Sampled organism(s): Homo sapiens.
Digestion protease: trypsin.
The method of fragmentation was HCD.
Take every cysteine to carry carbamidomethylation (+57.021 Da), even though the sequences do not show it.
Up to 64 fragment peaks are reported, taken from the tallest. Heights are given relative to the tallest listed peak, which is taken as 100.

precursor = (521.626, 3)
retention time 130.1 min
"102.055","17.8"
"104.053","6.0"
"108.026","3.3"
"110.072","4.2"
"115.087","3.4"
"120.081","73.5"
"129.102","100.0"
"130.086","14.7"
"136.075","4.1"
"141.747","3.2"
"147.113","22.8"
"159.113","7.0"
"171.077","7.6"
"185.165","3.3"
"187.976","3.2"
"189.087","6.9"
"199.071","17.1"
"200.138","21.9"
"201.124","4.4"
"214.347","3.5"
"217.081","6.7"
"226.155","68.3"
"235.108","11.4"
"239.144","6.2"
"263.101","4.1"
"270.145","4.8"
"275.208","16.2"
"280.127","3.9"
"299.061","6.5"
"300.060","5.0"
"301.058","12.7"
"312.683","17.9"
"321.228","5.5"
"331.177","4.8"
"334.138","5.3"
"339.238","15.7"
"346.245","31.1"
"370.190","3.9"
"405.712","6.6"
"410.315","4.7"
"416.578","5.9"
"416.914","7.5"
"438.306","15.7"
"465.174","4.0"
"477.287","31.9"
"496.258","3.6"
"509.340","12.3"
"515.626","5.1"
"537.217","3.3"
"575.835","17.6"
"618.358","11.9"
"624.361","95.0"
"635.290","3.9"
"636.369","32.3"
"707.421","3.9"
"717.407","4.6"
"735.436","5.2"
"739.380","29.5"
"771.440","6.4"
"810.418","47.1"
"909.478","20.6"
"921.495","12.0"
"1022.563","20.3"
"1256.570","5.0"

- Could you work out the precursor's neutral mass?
  First m/z − 1.00728, then × 3: 1561.856 Da.

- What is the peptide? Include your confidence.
  ESVPKLVADFMAKK - secure

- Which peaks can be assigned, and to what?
  102.055 a1
104.053 immonium M
120.081 immonium F
129.102 y1-H2O
130.086 y1-NH3
147.113 y1
189.087 a2
199.071 b2-H2O
200.138 int(AK)
217.081 b2
226.155 int(PK)
235.108 int(DF-CO)
239.144 y4 2+
263.101 int(DF)
275.208 y2
312.683 y5 2+
331.177 int(MAK)
334.138 int(ADF)
339.238 int(PKL)
346.245 y3
370.190 y6 2+
405.712 y7 2+
416.578 y11 3+
416.914 y11 3+ M+1
438.306 int(VPKL)
477.287 y4
515.626 precursor-H2O 3+
575.835 y10 2+
624.361 y5
636.369 b6-H2O
717.407 y13 2+
735.436 b7-H2O
739.380 y6
810.418 y7
909.478 y8
921.495 b9-H2O
1022.563 y9